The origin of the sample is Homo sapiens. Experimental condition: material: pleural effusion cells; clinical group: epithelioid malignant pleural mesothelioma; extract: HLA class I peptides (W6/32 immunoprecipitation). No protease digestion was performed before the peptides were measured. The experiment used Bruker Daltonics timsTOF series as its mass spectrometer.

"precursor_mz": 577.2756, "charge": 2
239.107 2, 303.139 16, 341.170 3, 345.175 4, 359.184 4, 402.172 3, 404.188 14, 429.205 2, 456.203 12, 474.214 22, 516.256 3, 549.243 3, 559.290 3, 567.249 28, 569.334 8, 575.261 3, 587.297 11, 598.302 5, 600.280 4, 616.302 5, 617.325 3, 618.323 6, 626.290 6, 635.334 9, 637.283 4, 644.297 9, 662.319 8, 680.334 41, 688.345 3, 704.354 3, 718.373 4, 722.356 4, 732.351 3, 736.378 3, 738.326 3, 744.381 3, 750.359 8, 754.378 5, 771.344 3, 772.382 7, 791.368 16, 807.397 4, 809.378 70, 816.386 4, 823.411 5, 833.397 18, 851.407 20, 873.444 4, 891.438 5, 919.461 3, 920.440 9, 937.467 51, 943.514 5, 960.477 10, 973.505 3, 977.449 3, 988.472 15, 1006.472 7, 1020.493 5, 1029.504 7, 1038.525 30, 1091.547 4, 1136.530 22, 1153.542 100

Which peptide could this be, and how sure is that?
DTKEIYTHF, probability 99%

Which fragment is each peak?
internal TH at 239.107, y2 at 303.139, b3 at 345.175, internal TKE at 359.184, internal YTH at 402.172, y3 at 404.188, b4-H2O at 456.203, b4 at 474.214, y4-H2O at 549.243, y4 at 567.249, b5 at 587.297, y5-H2O at 662.319, y5 at 680.334, a6 at 722.356, b6-H2O at 732.351, b6 at 750.359, y6-H2O at 791.368, y6 at 809.378, a7 at 823.411, b7-H2O at 833.397, b7 at 851.407, y7-H2O at 919.461, y7-NH3 at 920.440, y7 at 937.467, a8 at 960.477, b8 at 988.472, y8 at 1038.525, p at 1153.542